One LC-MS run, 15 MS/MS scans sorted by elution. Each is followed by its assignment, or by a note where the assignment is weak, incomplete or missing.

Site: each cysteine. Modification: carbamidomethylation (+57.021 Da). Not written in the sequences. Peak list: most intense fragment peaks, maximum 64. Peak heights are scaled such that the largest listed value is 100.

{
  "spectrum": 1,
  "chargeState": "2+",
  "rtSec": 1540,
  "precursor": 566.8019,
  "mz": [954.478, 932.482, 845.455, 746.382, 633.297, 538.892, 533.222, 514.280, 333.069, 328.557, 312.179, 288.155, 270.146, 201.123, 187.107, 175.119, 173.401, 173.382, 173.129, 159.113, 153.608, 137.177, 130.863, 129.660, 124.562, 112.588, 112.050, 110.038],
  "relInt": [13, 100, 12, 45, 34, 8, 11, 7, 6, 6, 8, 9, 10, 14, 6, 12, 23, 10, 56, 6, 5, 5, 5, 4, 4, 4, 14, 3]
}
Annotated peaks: internal VS-CO at 159.11 | a2 at 173.13 | y1 at 175.12 | internal VS at 187.11 | b2 at 201.12 | b3-H2O at 270.15 | b3 at 288.16 | y6 at 633.30 | y7 at 746.38 | y8 at 845.46 | y9 at 932.48
Sequence: TVSVINGATDR (prob. 99%)
Calculated monoisotopic mass: 1131.5884 Da | Matched intensity: 69%

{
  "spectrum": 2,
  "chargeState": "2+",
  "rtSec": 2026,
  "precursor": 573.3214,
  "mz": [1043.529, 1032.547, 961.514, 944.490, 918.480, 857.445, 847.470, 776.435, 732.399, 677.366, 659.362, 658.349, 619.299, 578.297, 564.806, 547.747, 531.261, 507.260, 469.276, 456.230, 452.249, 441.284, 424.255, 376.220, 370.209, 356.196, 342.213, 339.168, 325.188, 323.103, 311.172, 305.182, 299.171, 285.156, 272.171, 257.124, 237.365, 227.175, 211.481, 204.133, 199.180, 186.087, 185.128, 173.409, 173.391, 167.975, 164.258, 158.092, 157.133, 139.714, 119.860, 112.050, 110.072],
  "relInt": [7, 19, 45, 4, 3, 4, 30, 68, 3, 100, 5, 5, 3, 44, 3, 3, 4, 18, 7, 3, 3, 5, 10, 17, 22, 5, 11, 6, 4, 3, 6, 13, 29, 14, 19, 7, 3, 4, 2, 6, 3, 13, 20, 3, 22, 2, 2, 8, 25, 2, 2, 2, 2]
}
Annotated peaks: a2 at 157.13 | internal AN-CO at 158.09 | b2 at 185.13 | internal AN at 186.09 | y2 at 204.13 | internal ANA at 257.12 | internal NAV at 285.16 | b3 at 299.17 | y3 at 305.18 | a4 at 342.21 | b4 at 370.21 | y4 at 376.22 | a5 at 441.28 | b5-NH3 at 452.25 | b5 at 469.28 | y5 at 507.26 | precursor-NH3++ at 564.81 | y6 at 578.30 | y7 at 677.37 | y8 at 776.44 | y9 at 847.47 | y10-NH3 at 944.49 | y10 at 961.51 | y11 at 1032.55
Sequence: LANAVVAMATGK (prob. 99%)
Calculated monoisotopic mass: 1144.6274 Da | Matched intensity: 79%

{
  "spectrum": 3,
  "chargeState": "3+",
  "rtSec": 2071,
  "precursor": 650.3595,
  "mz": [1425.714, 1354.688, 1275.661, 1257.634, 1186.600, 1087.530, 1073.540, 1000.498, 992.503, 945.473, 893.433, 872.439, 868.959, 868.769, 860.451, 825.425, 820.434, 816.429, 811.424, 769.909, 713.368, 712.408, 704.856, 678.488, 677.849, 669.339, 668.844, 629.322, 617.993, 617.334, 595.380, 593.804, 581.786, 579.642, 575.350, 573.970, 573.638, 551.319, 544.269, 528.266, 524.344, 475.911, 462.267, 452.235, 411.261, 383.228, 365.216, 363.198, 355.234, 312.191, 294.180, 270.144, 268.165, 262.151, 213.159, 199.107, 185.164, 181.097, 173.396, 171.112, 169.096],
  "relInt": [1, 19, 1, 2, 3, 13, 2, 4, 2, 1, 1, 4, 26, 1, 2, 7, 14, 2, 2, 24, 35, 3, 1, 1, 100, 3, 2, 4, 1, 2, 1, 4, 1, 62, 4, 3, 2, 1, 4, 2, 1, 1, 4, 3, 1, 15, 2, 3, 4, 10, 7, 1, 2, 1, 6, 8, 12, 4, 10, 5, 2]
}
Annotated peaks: internal AP at 169.10 | internal AV at 171.11 | internal PT-H2O at 181.10 | a2 at 185.16 | internal PT at 199.11 | b2 at 213.16 | y2 at 262.15 | internal PAV at 268.17 | internal LPT-H2O at 294.18 | internal LPT at 312.19 | y3 at 363.20 | internal PTLA at 383.23 | b4 at 411.26 | y4 at 462.27 | b5 at 524.34 | y9++ at 544.27 | internal PTLAPA at 551.32 | y5 at 575.35 | y16+++ at 579.64 | y10++ at 593.80 | b6 at 595.38 | y17+++ at 617.33 | y11++ at 629.32 | y12-H2O++ at 668.84 | y12-NH3++ at 669.34 | y12++ at 677.85 | y13-NH3++ at 704.86 | y6 at 712.41 | y13++ at 713.37 | y14++ at 769.91 | y15-H2O++ at 811.42 | y15++ at 820.43 | y16-NH3++ at 860.45 | y16++ at 868.96 | y7 at 872.44 | y8 at 1000.50 | y9 at 1087.53 | y10 at 1186.60 | y11 at 1257.63 | y12 at 1354.69 | y13 at 1425.71
Sequence: VLPTLAPAVSQCHIVTSR (prob. 99%)
Calculated monoisotopic mass: 1948.0564 Da | Matched intensity: 89%

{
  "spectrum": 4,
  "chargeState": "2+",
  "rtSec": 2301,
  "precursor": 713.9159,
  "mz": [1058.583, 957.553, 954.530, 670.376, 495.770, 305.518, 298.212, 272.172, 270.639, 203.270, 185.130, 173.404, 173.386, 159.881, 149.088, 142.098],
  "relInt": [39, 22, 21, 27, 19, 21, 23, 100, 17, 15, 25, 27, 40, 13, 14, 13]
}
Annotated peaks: b2 at 185.13 | y2 at 272.17 | b3 at 298.21 | y10 at 1058.58
Sequence: LALATSTLIVGDPR (prob. 90%)
Calculated monoisotopic mass: 1425.8191 Da | Matched intensity: 43%

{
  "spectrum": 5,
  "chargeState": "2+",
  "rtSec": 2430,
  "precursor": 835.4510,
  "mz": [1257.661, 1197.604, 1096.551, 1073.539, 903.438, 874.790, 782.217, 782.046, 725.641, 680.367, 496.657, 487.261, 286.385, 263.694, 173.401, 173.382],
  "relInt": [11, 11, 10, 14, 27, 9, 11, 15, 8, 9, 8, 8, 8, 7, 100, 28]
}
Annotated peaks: y5 at 487.26 | y9 at 903.44 | y11 at 1073.54 | y13 at 1257.66
Sequence: DIAIALGLPM(ox)TAPSGAR (prob. 90%)
Calculated monoisotopic mass: 1668.8869 Da | Matched intensity: 21%

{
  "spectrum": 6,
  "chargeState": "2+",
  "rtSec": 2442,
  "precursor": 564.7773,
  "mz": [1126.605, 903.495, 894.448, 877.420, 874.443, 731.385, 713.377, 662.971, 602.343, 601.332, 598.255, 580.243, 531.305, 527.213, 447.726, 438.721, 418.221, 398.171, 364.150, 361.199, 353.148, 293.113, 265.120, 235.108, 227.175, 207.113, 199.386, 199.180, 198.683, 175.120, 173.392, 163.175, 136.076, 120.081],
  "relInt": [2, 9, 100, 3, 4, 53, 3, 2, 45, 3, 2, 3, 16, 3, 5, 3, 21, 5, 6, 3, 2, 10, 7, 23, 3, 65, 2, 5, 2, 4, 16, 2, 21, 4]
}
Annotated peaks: immonium F at 120.08 | immonium Y at 136.08 | y1 at 175.12 | a2 at 207.11 | b2 at 235.11 | internal YE-CO at 265.12 | internal YE at 293.11 | y2 at 361.20 | internal YEA at 364.15 | b3 at 398.17 | y3 at 418.22 | y7-H2O++ at 438.72 | y7++ at 447.73 | b4 at 527.21 | y4 at 531.31 | b5-H2O at 580.24 | b5 at 598.26 | y5 at 602.34 | y6-H2O at 713.38 | y6 at 731.39 | y7-NH3 at 877.42 | y7 at 894.45
Sequence: SFYEALGWR (prob. 99%)
Calculated monoisotopic mass: 1127.5400 Da | Matched intensity: 89%

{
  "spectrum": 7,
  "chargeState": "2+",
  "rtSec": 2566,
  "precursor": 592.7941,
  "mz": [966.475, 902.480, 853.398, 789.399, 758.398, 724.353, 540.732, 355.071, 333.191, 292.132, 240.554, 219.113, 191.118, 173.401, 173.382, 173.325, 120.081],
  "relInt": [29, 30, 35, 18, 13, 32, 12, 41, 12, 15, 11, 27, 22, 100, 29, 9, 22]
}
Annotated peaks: immonium F at 120.08 | a2 at 191.12 | b2 at 219.11 | y3 at 333.19 | y6 at 724.35 | y7-CH4SO at 789.40 | y7 at 853.40 | y8-CH4SO at 902.48 | y8 at 966.48
Sequence: FALEMM(ox)LTGR (prob. 50%); alternatively FALEM(ox)MLTGR (prob. 35%)
The doubt is over which residue is modified.

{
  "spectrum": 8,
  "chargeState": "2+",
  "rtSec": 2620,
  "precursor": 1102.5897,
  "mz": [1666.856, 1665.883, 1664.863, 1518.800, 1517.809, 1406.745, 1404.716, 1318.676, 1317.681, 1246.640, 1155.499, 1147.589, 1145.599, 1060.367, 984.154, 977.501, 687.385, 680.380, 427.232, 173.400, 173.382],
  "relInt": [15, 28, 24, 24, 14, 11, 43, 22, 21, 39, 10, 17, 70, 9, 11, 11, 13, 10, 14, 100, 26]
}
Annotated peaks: b4 at 427.23 | b6 at 687.39 | y9 at 977.50 | y11 at 1145.60 | y12 at 1246.64 | y13 at 1317.68 | y13 iso1 at 1318.68 | y14 at 1404.72 | y15 at 1517.81 | y15 iso1 at 1518.80 | y16 at 1664.86
Sequence: INQAIFLSATPAPYEIAASAR (prob. 90%)
Calculated monoisotopic mass: 2203.1637 Da | Matched intensity: 55%

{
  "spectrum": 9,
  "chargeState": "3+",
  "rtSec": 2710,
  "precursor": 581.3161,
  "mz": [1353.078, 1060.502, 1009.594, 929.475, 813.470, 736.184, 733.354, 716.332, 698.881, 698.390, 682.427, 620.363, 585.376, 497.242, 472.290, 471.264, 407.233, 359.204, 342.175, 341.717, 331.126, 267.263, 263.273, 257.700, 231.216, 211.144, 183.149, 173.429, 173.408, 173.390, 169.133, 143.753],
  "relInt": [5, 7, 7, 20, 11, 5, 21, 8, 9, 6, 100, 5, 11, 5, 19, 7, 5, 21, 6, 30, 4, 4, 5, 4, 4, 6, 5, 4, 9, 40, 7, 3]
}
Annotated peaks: internal PL-CO at 183.15 | internal PL at 211.14 | internal SQD at 331.13 | y6++ at 341.72 | y3-NH3 at 342.18 | y3 at 359.20 | y7++ at 407.23 | y4 at 472.29 | b5-H2O at 497.24 | y5 at 585.38 | y6 at 682.43 | b7-NH3 at 716.33 | b7 at 733.35 | y7 at 813.47 | b9 at 929.48 | y9 at 1009.59
Sequence: ALSQDFAPVMPLLPSR (prob. 90%)
Calculated monoisotopic mass: 1740.9233 Da | Matched intensity: 69%

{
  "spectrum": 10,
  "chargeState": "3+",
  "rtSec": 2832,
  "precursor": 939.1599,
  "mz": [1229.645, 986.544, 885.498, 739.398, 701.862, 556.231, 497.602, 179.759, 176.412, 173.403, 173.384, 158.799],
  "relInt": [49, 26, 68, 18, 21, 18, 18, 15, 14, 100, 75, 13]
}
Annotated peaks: b13++ at 701.86 | y8 at 885.50 | y9 at 986.54 | y11 at 1229.65
Sequence: KQALTSITDSELDALGWTPIGQAPFR (prob. 60%); alternatively another sequence or form (prob. 40%)

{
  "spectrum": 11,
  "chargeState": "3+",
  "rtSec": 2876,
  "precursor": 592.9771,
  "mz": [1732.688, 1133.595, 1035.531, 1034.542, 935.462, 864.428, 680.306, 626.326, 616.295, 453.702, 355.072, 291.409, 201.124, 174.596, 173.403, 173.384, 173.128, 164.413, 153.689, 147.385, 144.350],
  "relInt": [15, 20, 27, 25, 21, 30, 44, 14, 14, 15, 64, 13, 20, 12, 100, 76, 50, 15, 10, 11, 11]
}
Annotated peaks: a2 at 173.13 | b2 at 201.12 | b7-H2O at 626.33 | y6 at 680.31 | y8 at 864.43 | y9 at 935.46 | y10 at 1034.54 | y11 at 1133.60
Sequence: SLSADGIVVAALTM(ox)AEGR (prob. 90%)
Calculated monoisotopic mass: 1775.9087 Da | Matched intensity: 37%

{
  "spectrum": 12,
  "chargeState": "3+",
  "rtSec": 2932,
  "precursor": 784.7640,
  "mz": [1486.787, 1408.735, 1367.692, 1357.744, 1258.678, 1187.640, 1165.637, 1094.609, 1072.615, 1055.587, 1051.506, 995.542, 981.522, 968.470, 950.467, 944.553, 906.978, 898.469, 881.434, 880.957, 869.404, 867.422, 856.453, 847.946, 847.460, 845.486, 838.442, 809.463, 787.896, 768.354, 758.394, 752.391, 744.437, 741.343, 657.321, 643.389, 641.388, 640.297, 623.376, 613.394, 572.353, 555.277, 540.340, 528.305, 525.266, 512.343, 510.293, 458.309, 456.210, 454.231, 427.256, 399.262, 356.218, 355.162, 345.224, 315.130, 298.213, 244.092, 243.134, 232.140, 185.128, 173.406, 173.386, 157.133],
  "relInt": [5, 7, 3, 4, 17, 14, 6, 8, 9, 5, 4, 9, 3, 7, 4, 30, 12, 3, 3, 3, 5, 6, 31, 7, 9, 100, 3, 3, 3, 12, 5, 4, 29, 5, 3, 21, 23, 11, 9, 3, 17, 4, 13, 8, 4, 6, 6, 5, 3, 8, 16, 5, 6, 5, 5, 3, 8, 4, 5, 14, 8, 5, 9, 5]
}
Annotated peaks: a2 at 157.13 | b2 at 185.13 | y2 at 232.14 | internal LE at 243.13 | internal DQ at 244.09 | b3 at 298.21 | internal ADQ at 315.13 | y3 at 345.22 | internal PQE at 355.16 | internal LLE at 356.22 | a4 at 399.26 | b4 at 427.26 | internal PQEV at 454.23 | internal TPQE at 456.21 | y4 at 458.31 | a5 at 512.34 | internal PQEVA at 525.27 | b5 at 540.34 | y5 at 572.35 | a6 at 613.39 | b6-H2O at 623.38 | internal PQEVAD at 640.30 | b6 at 641.39 | y6 at 643.39 | y7 at 744.44 | y8 at 845.49 | y16-NH3++ at 847.95 | y16++ at 856.45 | y17-NH3++ at 898.47 | y17++ at 906.98 | y9 at 944.55 | b9 at 995.54 | y10-NH3 at 1055.59 | y10 at 1072.62 | b10 at 1094.61 | b11 at 1165.64 | y11 at 1187.64 | y12 at 1258.68 | y13 at 1357.74 | b13 at 1408.74 | y14 at 1486.79
Sequence: ALLELTPQEVADQVTTANLLGR (prob. 99%)
Calculated monoisotopic mass: 2351.2696 Da | Matched intensity: 81%

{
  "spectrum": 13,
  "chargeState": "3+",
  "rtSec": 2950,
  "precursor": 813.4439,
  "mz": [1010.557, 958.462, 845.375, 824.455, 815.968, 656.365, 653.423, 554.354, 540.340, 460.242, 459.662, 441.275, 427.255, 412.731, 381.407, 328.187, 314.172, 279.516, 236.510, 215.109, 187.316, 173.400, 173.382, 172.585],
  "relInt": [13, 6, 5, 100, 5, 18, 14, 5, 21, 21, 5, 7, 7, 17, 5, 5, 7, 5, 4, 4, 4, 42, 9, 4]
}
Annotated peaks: b3 at 314.17 | internal DVL at 328.19 | y8++ at 412.73 | b4 at 427.26 | internal DVLL at 441.28 | y4 at 460.24 | b5 at 540.34 | b6 at 653.42 | y6 at 656.37 | y8 at 824.46 | y10 at 1010.56
Sequence: VDVLLIGNLGADTFSVPAPVPTDK (prob. 90%)
Calculated monoisotopic mass: 2437.3104 Da | Matched intensity: 69%

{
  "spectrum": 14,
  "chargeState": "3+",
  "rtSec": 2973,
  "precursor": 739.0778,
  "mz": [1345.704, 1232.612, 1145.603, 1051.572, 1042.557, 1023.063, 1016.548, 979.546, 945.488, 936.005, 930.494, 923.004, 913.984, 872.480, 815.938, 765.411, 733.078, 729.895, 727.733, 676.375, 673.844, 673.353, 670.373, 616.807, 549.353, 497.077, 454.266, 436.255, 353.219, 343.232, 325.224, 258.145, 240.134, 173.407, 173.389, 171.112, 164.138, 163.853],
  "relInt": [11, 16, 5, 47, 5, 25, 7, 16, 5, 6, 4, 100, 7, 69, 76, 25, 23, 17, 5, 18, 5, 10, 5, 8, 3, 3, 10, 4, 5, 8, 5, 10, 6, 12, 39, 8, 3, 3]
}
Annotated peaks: b2 at 171.11 | b3-H2O at 240.13 | b3 at 258.15 | b4-H2O at 353.22 | b5-H2O at 454.27 | y11++ at 616.81 | y12++ at 673.35 | y13++ at 729.90 | precursor-H2O+++ at 733.08 | y14++ at 765.41 | y15++ at 815.94 | y16++ at 872.48 | y17++ at 923.00 | y18++ at 979.55 | y9 at 1016.55 | y19++ at 1023.06 | y20-H2O++ at 1042.56 | y20++ at 1051.57 | y11 at 1232.61 | y12 at 1345.70
Sequence: LGSLTLTALLSEAEKDEIVGR (prob. 99%)
Calculated monoisotopic mass: 2214.2107 Da | Matched intensity: 78%

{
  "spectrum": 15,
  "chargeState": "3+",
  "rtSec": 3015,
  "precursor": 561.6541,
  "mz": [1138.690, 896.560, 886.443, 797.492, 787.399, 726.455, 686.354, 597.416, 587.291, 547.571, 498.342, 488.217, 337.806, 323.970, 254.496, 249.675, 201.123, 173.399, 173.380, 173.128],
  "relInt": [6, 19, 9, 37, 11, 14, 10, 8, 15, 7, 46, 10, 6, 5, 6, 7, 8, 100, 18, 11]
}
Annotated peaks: a2 at 173.13 | b2 at 201.12 | y4++ at 249.68 | internal PFDQ at 488.22 | y4 at 498.34 | y5 at 597.42 | internal PFDQVV at 686.35 | y6 at 726.46 | b7 at 787.40 | y7 at 797.49 | y8 at 896.56
Sequence: VTPFDQVVAEVPLLR (prob. 90%)
Calculated monoisotopic mass: 1681.9403 Da | Matched intensity: 51%

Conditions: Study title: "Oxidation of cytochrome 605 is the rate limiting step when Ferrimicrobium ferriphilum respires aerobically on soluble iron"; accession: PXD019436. Species: Ferrimicrobium acidiphilum DSM 19497. Conditions of this sample: run type: fraction series; strain: DSM 19497; material: cells; fraction: basic reverse phase fraction 02. The peptides come from proteins digested with trypsin. The mass spectrometer used was Orbitrap Fusion, with HCD as the fragmentation method.